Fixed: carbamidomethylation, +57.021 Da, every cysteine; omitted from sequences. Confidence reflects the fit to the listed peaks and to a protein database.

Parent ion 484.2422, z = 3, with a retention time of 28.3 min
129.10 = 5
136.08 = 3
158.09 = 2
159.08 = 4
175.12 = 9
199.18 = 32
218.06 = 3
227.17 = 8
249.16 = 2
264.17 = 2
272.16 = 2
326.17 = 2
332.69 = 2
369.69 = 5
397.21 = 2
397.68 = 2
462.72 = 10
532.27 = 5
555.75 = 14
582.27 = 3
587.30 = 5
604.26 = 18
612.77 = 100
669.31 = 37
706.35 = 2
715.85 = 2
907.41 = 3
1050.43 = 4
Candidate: LLNGEGERFMER
Conf.: confident
Modifications: none | Monoisotopic mass: 1449.7034 Da | Matched intensity: 84% | Bonds covered: 7 of 11 | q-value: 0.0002 | Source protein: Succinate dehydrogenase flavoprotein subunit (sdhA, I7FYK4) | Taxon: Mycolicibacterium smegmatis | Neutral mass: 1449.705 Da | Order not fixed by the main ion series: G4-E5, G6-E7, F9-E11
Identified fragments:
  158.09 y1-NH3
  175.12 y1
  199.18 a2
  227.17 b2
  369.69 y5²⁺
  462.72 y7²⁺
  555.75 y9²⁺
  582.27 y4
  604.26 y10-NH3²⁺
  612.77 y10²⁺
  669.31 y11²⁺
  907.41 y7-NH3

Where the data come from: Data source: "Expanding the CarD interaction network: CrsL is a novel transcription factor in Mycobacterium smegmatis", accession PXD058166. This one is from Mycolicibacterium smegmatis. Sample conditions: material: cells; genotype: ApeB-FLAG; treatment: anhydrotetracycline induction; dose: 10 ng/mL anhydrotetracycline; time: stationary phase (24 h); medium: Middlebrook 7H9 with 0.2% glycerol and 0.05% Tween 80; extract: anti-FLAG immunoprecipitation eluate. Digestion enzyme: trypsin. Recorded with HCD fragmentation (instrument: Orbitrap Fusion Lumos).